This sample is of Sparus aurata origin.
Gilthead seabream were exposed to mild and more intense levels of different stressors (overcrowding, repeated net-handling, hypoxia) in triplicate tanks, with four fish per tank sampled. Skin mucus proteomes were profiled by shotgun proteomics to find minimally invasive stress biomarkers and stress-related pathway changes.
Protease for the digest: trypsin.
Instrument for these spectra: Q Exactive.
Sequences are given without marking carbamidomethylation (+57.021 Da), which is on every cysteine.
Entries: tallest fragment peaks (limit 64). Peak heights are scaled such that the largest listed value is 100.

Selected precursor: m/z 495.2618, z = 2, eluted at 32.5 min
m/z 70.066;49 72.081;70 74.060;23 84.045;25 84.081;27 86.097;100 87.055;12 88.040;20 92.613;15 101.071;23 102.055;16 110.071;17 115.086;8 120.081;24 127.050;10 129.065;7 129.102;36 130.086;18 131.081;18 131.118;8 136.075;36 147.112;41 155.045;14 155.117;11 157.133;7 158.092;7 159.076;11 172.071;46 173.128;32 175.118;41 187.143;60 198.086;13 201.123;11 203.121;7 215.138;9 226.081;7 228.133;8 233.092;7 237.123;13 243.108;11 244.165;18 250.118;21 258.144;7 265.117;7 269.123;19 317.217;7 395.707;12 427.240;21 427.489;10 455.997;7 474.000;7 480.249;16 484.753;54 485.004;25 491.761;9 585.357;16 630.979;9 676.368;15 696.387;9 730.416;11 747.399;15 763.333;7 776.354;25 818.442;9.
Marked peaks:
| m/z | ion |
|---|---|
| 147.11 | y1 +K |
| 317.22 | y3 +AV |
| 676.37 | y6 +EMV |
| 747.40 | y7 +A |
| 818.44 | y8 +A |
| 172.07 | b2 +GN |
| 243.11 | b3 +A |
| 129.10 | y1-H2O |
| 130.09 | y1-NH3 |
| 155.05 | b2-NH3 |
| 226.08 | b3-NH3 |
| 72.08 | immonium V |
| 84.05 | immonium E-H2O |
| 84.08 | immonium K-NH3 |
| 87.06 | immonium N |
| 102.06 | immonium E |
Peptide: GNAAEMVAVK
Estimated confidence: fairly confident, 90%
Mass error: +8.0 ppm
Share of listed intensity explained: 29%
Protein: Sec1 family domain-containing protein 1 (SCFD1, A0A671V9B9)
Measured neutral mass: 988.509 Da
Residues whose order the peaks leave open: G1-N2, E5-V7, A8-V9